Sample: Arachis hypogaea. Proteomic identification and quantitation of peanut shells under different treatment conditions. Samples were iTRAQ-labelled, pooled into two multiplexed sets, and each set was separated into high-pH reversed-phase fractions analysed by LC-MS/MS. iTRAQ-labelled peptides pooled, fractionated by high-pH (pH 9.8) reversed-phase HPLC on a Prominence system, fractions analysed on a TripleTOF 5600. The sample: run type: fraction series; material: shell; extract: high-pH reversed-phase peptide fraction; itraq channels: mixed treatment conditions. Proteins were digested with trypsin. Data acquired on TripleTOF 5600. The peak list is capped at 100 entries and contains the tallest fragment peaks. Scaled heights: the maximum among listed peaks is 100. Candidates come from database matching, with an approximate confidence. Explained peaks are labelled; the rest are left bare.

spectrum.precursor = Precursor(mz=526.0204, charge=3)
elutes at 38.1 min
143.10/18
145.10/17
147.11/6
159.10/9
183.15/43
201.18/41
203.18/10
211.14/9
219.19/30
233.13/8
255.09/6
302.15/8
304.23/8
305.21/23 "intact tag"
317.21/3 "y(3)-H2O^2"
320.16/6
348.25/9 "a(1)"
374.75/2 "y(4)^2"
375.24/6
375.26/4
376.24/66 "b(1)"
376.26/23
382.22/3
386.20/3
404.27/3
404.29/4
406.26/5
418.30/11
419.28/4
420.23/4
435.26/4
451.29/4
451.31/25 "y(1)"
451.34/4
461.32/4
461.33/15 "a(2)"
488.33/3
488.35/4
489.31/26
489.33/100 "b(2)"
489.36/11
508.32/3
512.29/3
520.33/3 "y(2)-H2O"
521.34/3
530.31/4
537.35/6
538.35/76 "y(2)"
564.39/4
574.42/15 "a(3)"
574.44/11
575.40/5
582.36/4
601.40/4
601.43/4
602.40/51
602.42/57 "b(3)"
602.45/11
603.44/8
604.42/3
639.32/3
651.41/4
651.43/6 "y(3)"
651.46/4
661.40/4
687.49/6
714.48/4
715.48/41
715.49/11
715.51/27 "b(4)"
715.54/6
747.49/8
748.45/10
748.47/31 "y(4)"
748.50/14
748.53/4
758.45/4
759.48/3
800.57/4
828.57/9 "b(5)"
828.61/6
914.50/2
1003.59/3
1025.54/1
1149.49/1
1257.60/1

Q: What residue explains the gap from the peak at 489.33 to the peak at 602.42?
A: It works out to 113.09, which fits leucine or isoleucine (L/I) (residue mass 113.08).

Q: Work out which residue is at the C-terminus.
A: Lysine, symbol K.

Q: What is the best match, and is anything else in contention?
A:
- [+304.2054]-ALLLIPISK[+304.2054] - 0.99

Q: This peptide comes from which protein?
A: Alpha-dioxygenase (Ahy_B05g075940, A0A444Z2M2), residues 506 to 514; the same sequence is also encoded elsewhere (other genes: 2).

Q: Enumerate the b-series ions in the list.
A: b1, b2, b3, b4 and b5.

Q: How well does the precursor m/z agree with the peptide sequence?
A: Against the calculated m/z of 526.0268, the error is -12.1 ppm.